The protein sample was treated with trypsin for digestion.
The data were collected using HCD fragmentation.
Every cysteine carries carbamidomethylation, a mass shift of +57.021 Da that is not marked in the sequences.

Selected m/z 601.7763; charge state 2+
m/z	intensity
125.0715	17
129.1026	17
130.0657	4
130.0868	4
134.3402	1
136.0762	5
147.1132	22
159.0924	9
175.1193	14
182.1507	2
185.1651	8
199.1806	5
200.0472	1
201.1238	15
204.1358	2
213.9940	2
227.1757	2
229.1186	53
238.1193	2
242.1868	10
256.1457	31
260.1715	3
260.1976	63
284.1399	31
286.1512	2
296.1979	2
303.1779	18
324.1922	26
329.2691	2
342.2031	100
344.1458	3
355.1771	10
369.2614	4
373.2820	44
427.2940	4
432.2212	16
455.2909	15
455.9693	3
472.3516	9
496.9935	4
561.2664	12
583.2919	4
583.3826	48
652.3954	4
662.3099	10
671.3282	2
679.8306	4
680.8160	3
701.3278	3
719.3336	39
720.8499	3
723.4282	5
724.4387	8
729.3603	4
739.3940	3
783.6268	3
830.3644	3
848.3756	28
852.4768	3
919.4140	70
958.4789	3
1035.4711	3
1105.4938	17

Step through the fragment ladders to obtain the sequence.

The neutral mass calculated from the precursor m/z 601.7763 and charge 2+ is 1201.538 Da.

y ladder, starting at 19.018 for water plus a proton, read from the C-terminus:
y1 175.1193: +156.1015 = R
y(n) 303.1779: +128.0586 = tentatively Q, or A + G, order unknown
y(n) 432.2212: +129.0433 = E
y(n) 561.2664: +129.0452 = E
y(n) 662.3099: +101.0435 = T
y(n) 719.3336: +57.0237 = G
y(n) 848.3756: +129.0420 = E
y(n) 919.4140: +71.0384 = A
y(n) 1105.4938: +186.0798 = W
The last y ion falls 97.05 short of MH+, which corresponds to P

The b ions, taken from the N-terminus, build up from a proton (1.007):
b2 284.1399: +283.1326 = tentatively P + W, order unknown
b3 355.1771: +71.0372 = A

From these steps alone: PWAEGTEE{128.0586}R.

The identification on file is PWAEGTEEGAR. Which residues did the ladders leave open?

GA accounts for the 128.0586 gap (calc. 128.059).
The peptide's calculated mass is 1201.536 Da.

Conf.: 0.99
Fragment matches: 159.09 (immonium W), 175.12 (y1), 256.15 (a2), 284.14 (b2), 286.15 (y3-NH3), 303.18 (y3), 355.18 (b3), 432.22 (y4), 561.27 (y5), 662.31 (y6), 701.33 (y7-H2O), 719.33 (y7), 830.36 (y8-H2O), 848.38 (y8), 919.41 (y9), 1105.49 (y10)